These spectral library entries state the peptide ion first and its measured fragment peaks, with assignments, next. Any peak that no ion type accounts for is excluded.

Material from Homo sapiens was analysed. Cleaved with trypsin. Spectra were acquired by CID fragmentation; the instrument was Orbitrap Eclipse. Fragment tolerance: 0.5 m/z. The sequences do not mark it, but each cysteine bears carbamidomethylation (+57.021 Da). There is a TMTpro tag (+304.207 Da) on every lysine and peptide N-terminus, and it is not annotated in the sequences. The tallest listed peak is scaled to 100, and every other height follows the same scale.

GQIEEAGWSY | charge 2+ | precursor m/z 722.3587
269.13 8 y2
455.18 9 y3
494.33 8 y4-H2O
512.21 7 y4
583.27 10 y5
603.36 9 b3
713.46 34 precursor-H2O^2
732.43 9 b4
861.44 18 b5
932.51 35 b6
989.53 100 b7
990.56 18 b7 isotope
1175.61 34 b8
1176.62 8 b8 isotope
Confidence: confident